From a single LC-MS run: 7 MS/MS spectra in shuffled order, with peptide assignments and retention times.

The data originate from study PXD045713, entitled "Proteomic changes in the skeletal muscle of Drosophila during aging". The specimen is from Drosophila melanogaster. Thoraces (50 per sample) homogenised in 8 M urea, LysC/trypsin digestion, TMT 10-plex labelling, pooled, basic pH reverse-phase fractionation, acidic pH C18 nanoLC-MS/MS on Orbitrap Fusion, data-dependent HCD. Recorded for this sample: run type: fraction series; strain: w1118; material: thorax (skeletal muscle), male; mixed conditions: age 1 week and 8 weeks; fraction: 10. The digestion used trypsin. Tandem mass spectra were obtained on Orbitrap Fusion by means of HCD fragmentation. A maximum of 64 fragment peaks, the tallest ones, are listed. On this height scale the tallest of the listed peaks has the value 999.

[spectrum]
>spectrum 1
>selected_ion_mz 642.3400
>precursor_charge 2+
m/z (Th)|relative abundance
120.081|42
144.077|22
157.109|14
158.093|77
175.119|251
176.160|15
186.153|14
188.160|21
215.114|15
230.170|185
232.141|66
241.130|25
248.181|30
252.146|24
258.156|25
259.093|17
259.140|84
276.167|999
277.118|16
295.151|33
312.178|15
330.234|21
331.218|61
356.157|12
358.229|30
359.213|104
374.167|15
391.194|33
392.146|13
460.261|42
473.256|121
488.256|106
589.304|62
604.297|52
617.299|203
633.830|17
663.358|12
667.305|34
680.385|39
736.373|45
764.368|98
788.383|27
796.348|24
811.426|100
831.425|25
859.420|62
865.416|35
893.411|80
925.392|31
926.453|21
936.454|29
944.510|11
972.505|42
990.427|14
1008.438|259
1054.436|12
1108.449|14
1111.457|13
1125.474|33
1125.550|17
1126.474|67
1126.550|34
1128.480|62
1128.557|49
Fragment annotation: y1-H2O+ at 157.11, y1-NH3+ at 158.09, y1+ at 175.12, cleaved tag at 230.17, y2-NH3+ at 295.15, y2+ at 312.18, a1+ at 330.23, b1+ at 358.23, b2+ at 473.26, b3+ at 604.30, precursor-NH3++ at 633.83, y6-NH3+ at 663.36, y6+ at 680.39, b5+ at 788.38, y7+ at 811.43, a6+ at 831.43, b6+ at 859.42, y8+ at 926.45, a7+ at 944.51, b7+ at 972.51
Candidates: {"[+229.1629]-QDMPSALHR": "99%"}
RT: 30.6 min

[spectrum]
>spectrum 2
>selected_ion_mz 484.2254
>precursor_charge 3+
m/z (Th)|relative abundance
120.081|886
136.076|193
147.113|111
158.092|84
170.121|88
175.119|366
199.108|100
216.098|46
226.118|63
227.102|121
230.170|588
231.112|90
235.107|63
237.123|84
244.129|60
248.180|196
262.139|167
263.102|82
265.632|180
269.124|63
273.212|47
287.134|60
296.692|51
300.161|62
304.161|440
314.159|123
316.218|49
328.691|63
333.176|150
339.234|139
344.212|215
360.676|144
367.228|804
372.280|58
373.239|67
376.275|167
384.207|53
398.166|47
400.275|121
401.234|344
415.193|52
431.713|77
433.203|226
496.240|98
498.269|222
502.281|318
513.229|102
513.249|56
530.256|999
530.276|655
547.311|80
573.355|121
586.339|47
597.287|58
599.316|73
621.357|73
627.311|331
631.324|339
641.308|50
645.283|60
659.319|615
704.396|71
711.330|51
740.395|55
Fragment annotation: imm(F) at 120.08, y1-NH3+ at 158.09, y1+ at 175.12, int(PE-CO) at 199.11, int(PE) at 227.10, cleaved tag at 230.17, int(FD-CO) at 235.11, int(FD) at 263.10, y4++ at 265.63, y2-NH3+ at 287.13, y2+ at 304.16, a1+ at 316.22, b1+ at 344.21, a2+ at 373.24, b2-NH3+ at 384.21, b2+ at 401.23, y3-H2O+ at 415.19, y3+ at 433.20, a3+ at 502.28, y4-NH3+ at 513.23, b3-NH3+ at 513.25, y4+ at 530.26, b3+ at 530.28, a4+ at 631.32, b4-H2O+ at 641.31, y5+ at 645.28, b4+ at 659.32
Candidates: {"[+229.1629]-NGEEFDPEER": "99%"}
RT: 32.5 min

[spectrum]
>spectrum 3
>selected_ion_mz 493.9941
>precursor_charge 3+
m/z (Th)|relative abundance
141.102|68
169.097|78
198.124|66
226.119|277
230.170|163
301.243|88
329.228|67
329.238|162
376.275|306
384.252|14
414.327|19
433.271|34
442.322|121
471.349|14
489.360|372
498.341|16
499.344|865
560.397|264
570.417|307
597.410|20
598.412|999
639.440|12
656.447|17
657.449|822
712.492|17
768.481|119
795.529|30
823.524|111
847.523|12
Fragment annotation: int(PA-CO) at 141.10, int(PA) at 169.10, int(PQ-CO) at 198.12, int(PQ) at 226.12, cleaved tag at 230.17, a1+ at 301.24, y4++ at 329.23, b1+ at 329.24, y1+ at 376.28, a2+ at 414.33, y6-NH3++ at 433.27, b2+ at 442.32, a3+ at 471.35, y2+ at 489.36, b3+ at 499.34, y3+ at 560.40, a4+ at 570.42, b4+ at 598.41, y4-H2O+ at 639.44, y4+ at 657.45, y5-NH3+ at 768.48, a6+ at 795.53, b6+ at 823.52
Candidates: {"[+229.1629]-VIGVPQPALK[+229.1629]": "99%"}
RT: 82.8 min

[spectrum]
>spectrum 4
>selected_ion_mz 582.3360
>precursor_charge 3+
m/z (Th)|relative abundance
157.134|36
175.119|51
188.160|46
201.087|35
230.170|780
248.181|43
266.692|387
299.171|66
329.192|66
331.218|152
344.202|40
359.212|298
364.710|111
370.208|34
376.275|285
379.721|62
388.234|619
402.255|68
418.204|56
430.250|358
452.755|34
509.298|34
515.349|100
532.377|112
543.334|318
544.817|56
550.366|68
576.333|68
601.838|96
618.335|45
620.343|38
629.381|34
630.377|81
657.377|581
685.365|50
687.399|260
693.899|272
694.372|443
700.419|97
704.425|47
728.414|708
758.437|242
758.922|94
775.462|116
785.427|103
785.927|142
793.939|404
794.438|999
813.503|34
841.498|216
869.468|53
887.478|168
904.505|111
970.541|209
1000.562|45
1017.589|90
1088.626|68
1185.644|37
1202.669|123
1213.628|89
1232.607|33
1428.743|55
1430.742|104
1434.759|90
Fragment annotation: int(EA) at 201.09, cleaved tag at 230.17, y2++ at 266.69, int(AIN) at 299.17, a1+ at 331.22, y4-NH3++ at 344.20, b1+ at 359.21, int(AINA) at 370.21, y1+ at 376.28, y5-NH3++ at 379.72, y5++ at 388.23, a2+ at 402.26, b2+ at 430.25, y6++ at 452.76, y7++ at 509.30, y2-NH3+ at 515.35, y2+ at 532.38, b3+ at 543.33, y8++ at 544.82, precursor-H2O+++ at 576.33, y9++ at 601.84, a4+ at 629.38, y3-NH3+ at 630.38, b4+ at 657.38, b11++ at 685.37, y4-NH3+ at 687.40, y11++ at 693.90, a5+ at 700.42, y4+ at 704.43, b5+ at 728.41, y5-NH3+ at 758.44, y5+ at 775.46, a6+ at 813.50, b6+ at 841.50, y6-NH3+ at 887.48, y6+ at 904.51, b7+ at 970.54, y7-NH3+ at 1000.56, y7+ at 1017.59, y8+ at 1088.63, y9-NH3+ at 1185.64, y9+ at 1202.67, b10+ at 1213.63
Candidates: {"[+229.1629]-EAINALEAGDRK[+229.1629]": "99%"}
RT: 44.6 min

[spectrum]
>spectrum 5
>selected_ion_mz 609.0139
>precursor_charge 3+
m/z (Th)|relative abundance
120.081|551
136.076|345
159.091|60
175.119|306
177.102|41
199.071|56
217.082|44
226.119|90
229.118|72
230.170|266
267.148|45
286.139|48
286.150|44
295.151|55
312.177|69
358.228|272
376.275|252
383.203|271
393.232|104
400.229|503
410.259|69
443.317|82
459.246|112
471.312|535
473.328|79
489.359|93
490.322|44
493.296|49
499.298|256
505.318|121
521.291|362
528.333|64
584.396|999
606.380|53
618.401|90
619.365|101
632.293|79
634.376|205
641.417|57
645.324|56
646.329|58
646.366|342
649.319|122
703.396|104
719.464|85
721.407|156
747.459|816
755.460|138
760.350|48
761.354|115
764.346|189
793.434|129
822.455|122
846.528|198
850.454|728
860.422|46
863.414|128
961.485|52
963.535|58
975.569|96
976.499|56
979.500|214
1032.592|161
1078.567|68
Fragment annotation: imm(F) at 120.08, imm(Y) at 136.08, y1+ at 175.12, int(PQ) at 226.12, int(VE) at 229.12, cleaved tag at 230.17, int(VEG) at 286.14, y2-NH3+ at 286.15, b1+ at 358.23, y3-NH3+ at 383.20, y3+ at 400.23, a2+ at 443.32, b2+ at 471.31, y4+ at 499.30, b3+ at 584.40, y5+ at 646.37, a4+ at 719.46, b4+ at 747.46, y6+ at 793.43, b5+ at 846.53, y7+ at 850.45, y8-H2O+ at 961.49, b6+ at 975.57, y8+ at 979.50, b7+ at 1032.59, y9+ at 1078.57
Candidates: {"[+229.1629]-QILYVEGFFVPQR": "99%"}
Probable second peptide in the scan: [+229.1629]-YQLSELVDWFHR/3 at m/z 607.99, with y2+ at 312.18, y3+ at 459.25, b2+ at 521.29, b3+ at 634.38, y4+ at 645.32, b4+ at 721.41, y5+ at 760.35, b6+ at 963.54
RT: 121.4 min

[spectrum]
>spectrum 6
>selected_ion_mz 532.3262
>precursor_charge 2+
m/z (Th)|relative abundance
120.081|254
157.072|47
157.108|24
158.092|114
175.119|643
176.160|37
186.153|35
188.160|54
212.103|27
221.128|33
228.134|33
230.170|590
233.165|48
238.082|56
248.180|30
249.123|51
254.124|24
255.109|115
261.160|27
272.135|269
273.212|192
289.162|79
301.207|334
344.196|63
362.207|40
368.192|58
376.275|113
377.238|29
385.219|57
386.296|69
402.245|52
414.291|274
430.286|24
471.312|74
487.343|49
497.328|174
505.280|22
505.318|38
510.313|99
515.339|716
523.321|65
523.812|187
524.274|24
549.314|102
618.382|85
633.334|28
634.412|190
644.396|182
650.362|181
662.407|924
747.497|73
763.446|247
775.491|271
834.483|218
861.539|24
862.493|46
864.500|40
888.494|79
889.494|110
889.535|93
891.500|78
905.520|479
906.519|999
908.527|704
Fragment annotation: imm(F) at 120.08, y1-H2O+ at 157.11, y1-NH3+ at 158.09, y1+ at 175.12, int(TF-CO) at 221.13, int(IN) at 228.13, cleaved tag at 230.17, int(FI-CO) at 233.17, int(TF) at 249.12, int(FI) at 261.16, y2-NH3+ at 272.14, a1+ at 273.21, y2+ at 289.16, b1+ at 301.21, int(LTF-H2O) at 344.20, int(LTF) at 362.21, y3-NH3+ at 385.22, a2+ at 386.30, y3+ at 402.25, b2+ at 414.29, a3+ at 487.34, b3-H2O+ at 497.33, b3+ at 515.34, precursor-H2O++ at 523.32, precursor-NH3++ at 523.81, y4+ at 549.31, y5-NH3+ at 633.33, a4+ at 634.41, b4-H2O+ at 644.40, y5+ at 650.36, b4+ at 662.41, a5+ at 747.50, y6+ at 763.45, b5+ at 775.49, a6+ at 861.54, b6+ at 889.54
Candidates: {"[+229.1629]-ALTFINR": "99%"}
RT: 61.2 min

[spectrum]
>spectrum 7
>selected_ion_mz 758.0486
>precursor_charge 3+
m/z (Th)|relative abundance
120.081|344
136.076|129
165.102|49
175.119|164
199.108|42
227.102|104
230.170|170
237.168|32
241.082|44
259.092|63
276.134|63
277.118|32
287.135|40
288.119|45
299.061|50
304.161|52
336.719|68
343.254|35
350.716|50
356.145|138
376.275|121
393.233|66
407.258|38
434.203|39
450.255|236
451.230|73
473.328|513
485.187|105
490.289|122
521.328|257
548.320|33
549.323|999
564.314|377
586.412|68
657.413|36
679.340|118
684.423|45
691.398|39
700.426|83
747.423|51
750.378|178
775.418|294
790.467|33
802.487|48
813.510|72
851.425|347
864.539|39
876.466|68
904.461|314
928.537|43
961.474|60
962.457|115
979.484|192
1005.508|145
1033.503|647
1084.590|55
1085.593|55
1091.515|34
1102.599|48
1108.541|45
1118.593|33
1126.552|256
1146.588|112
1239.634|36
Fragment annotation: imm(F) at 120.08, imm(Y) at 136.08, y1+ at 175.12, int(PE-CO) at 199.11, int(PE) at 227.10, cleaved tag at 230.17, int(EE-H2O) at 241.08, int(EE) at 259.09, int(FQ) at 276.13, int(FE) at 277.12, y2-NH3+ at 287.14, int(TAD) at 288.12, y2+ at 304.16, int(PEE) at 356.15, b1+ at 393.23, y3-NH3+ at 434.20, b2+ at 450.26, y3+ at 451.23, int(PEEE) at 485.19, a3+ at 521.33, b3+ at 549.32, y4+ at 564.31, y5+ at 679.34, a5+ at 747.42, y6+ at 750.38, b5+ at 775.42, y7+ at 851.43, a6+ at 876.47, b6+ at 904.46, y8-H2O+ at 961.47, y8-NH3+ at 962.46, y8+ at 979.48, a7+ at 1005.51, b7+ at 1033.50, y9-H2O+ at 1108.54, a8+ at 1118.59, y9+ at 1126.55, b8+ at 1146.59, y10+ at 1239.63
Candidates: {"[+229.1629]-YGVPEEEIFQTADLFER": "99%"}
Probable second peptide in the scan: [+229.1629]-LM[+15.9949]PLIDSSYGFSELPK[+229.1629]/3 at m/z 757.75, with y1+ at 376.28, y2+ at 473.33, b2+ at 490.29, y3+ at 586.41, b4+ at 700.43, y5+ at 802.49, b5+ at 813.51, b6+ at 928.54, b8+ at 1102.60
RT: 124.7 min